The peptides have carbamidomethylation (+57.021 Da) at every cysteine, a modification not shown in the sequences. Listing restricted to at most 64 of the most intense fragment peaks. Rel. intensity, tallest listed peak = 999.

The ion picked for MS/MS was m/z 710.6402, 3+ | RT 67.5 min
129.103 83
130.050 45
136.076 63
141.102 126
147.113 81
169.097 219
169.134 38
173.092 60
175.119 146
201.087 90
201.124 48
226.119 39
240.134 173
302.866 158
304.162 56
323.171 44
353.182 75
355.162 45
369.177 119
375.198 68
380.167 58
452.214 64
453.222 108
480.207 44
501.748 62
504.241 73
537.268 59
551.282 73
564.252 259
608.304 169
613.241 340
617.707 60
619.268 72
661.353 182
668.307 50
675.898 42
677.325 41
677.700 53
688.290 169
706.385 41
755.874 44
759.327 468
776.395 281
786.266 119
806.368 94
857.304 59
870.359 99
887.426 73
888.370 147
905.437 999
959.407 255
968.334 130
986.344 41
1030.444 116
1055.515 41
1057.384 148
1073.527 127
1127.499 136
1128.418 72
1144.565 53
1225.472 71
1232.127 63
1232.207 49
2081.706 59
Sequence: VPGPAEGPAEPAAEAS[+79.9663]DEAER
Estimated confidence: 95%
Calculated monoisotopic mass: 2128.8950 Da
Backbone bonds with an ion: 14 of 20
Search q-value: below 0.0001
Residues whose order the peaks leave open: V1-E6, P8-A9
Marked peaks:
129.103 83 ?
130.050 45 ?
136.076 63 ?
141.102 126 PA-CO internal
147.113 81 ?
169.097 219 PA internal
169.134 38 a2
173.092 60 AE-CO internal
175.119 146 y1
201.087 90 AE internal
201.124 48 ?
226.119 39 GPA internal
240.134 173 PAA internal
302.866 158 ?
304.162 56 y2
323.171 44 PGPA internal
353.182 75 ?
355.162 45 GPAE internal
369.177 119 AEPA internal
375.198 68 y3
380.167 58 y7-H3PO4 2+
452.214 64 PGPAE internal
453.222 108 ?
480.207 44 y9-H3PO4 2+
501.748 62 ?
504.241 73 y4
537.268 59 PAEPAA internal
551.282 73 b6
564.252 259 y11-H3PO4 2+
608.304 169 b7
613.241 340 y11 2+
617.707 60 ?
619.268 72 y5
661.353 182 ?
668.307 50 ?
675.898 42 ?
677.325 41 ?
677.700 53 ?
688.290 169 y6-H3PO4
706.385 41 ?
755.874 44 ?
759.327 468 y7-H3PO4
776.395 281 b9
786.266 119 y6
806.368 94 ?
857.304 59 y7
870.359 99 ?
887.426 73 b10-H2O
888.370 147 y8-H3PO4
905.437 999 b10
959.407 255 y9-H3PO4
968.334 130 y8-H2O
986.344 41 y8
1030.444 116 y10-H3PO4
1055.515 41 b12-H2O
1057.384 148 y9
1073.527 127 b12
1127.499 136 y11-H3PO4
1128.418 72 y10
1144.565 53 b13
1225.472 71 y11
1232.127 63 ?
1232.207 49 ?
2081.706 59 ?

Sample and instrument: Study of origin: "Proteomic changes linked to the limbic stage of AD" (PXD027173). The specimen is from Homo sapiens. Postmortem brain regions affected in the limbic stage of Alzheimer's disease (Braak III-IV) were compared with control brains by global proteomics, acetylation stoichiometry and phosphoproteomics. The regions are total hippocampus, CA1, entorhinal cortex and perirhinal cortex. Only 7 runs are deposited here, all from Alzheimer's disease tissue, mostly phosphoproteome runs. Experimental condition: material: brain tissue, entorhinal cortex; clinical group: Alzheimer's disease (Braak stage III-IV); extract: Fe(III)-IMAC phosphopeptide enrichment. Digestion protease: trypsin. How were the spectra acquired? On Q Exactive HF, using HCD.